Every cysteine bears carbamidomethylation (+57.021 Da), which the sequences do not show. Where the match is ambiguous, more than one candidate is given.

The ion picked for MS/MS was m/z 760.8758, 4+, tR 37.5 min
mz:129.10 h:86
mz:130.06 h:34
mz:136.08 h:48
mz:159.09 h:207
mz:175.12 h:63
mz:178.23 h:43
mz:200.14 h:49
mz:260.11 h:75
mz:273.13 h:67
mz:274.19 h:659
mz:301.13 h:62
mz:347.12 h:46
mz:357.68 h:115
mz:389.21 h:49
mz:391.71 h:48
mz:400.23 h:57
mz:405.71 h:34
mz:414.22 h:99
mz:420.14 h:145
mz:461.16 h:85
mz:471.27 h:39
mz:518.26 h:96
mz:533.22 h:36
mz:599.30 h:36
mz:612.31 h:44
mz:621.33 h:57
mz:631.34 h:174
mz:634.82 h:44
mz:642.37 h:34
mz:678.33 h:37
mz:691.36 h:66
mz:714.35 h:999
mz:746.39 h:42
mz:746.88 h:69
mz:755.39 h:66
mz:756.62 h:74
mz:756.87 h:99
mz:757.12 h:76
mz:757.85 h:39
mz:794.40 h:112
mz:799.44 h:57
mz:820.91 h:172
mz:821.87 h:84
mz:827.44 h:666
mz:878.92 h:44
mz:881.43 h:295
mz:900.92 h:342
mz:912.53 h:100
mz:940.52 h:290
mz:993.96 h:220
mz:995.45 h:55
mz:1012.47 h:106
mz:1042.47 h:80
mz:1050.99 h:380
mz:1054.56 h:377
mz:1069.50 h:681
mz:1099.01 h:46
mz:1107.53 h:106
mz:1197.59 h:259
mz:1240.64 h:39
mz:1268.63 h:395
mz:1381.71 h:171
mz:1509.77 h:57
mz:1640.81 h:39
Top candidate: GRLGSQDLLNWCMQIAKGMSYLEDVR
Estimated confidence: confident
Formula: C130H210N38O40S3
Theoretical neutral mass: 3039.4729 Da
Precursor mass error: +0.4 ppm
Explained intensity: 95%
Protein: Receptor tyrosine-protein kinase erbB-2 (ERBB2, P04626)
Position in protein: 815-840
Observed mass: 3039.474 Da
Order taken from the database: G1-S5, Q6-D7
Ions assigned: 714.35 b7; 1069.50 y9; 827.44 b8; 274.19 y2; 1268.63 y11; 1050.99 y17^2+; 1054.56 b10; 900.92 y15^2+; 881.43 y7; 940.52 b9; 1197.59 y10; 993.96 y16^2+; 159.09 immonium W; 631.34 y5; 820.91 y14^2+; 1381.71 y12; 420.14 int(CMQ); 357.68 b7^2+; 794.40 y6; 1107.53 y18^2+; 1012.47 y8; 912.53 a9; 756.87 parent-NH3^4+ isotope; 414.22 b8^2+; 518.26 y4; 461.16 int(NWC); 821.87 b14-NH3^2+; 1042.47 y17-NH3^2+; 757.12 parent-NH3^4+ 2nd isotope; 260.11 int(MQ); 756.62 parent-NH3^4+; 746.88 y13-NH3^2+; 273.13 int(NW-CO); 755.39 y13^2+; 691.36 y12^2+; 175.12 y1; 301.13 int(NW); 1509.77 y13; 799.44 a8; 995.45 y8-NH3; 389.21 y3; 200.14 int(AK); 136.08 immonium Y; 1099.01 y18-NH3^2+; 347.12 int(WC); 612.31 b11-NH3^2+; 634.82 y11^2+; 746.39 y13-H2O^2+; 757.85 b13-NH3^2+; 1640.81 y14; 1240.64 b11; 471.27 b5; 533.22 int(CMQI); 599.30 y10^2+; 405.71 b8-NH3^2+

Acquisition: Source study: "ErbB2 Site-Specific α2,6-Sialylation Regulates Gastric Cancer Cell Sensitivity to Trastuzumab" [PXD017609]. Sample origin: Homo sapiens. Peptides were produced with trypsin as the protease. Fragmentation by HCD; spectra measured on Orbitrap Fusion.